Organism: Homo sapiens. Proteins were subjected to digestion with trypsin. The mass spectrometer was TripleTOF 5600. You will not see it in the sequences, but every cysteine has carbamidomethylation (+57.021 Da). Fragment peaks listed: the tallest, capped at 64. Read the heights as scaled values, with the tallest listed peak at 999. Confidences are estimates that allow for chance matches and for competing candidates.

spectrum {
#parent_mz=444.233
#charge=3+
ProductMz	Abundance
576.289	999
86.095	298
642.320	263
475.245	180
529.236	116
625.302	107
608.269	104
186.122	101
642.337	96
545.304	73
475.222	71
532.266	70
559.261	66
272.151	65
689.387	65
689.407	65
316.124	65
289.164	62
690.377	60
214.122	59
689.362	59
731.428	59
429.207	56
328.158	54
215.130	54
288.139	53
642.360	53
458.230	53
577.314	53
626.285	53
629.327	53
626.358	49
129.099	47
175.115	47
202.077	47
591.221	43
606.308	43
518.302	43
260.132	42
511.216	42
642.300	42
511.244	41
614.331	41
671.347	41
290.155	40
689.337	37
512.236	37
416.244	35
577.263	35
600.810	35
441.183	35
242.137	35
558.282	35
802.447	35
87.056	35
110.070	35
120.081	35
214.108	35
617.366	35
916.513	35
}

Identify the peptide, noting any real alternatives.
NVNSNLITWNR
Probability correct: 0.99

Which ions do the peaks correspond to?
576.289: y4; 86.095: imm(L/I); 642.320: b6; 475.245: y3; 529.236: b5; 625.302: b6-NH3; 186.122: a2; 559.261: y4-NH3; 316.124: internal NSN; 289.164: y2; 214.122: b2; 689.362: y5; 429.207: internal NSNL; 328.158: b3; 558.282: y4-H2O; 802.447: y6; 87.056: a1; 916.513: y7

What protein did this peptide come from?
Pachytene checkpoint protein 2 homolog (TRIP13, Q15645), residues 163 to 173.

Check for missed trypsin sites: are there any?
None present.

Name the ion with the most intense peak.
m/z 576.289 is y4: the last 4 residues (TWNR), charge 1+.

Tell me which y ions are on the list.
y2, y3, y4, y5, y6 and y7.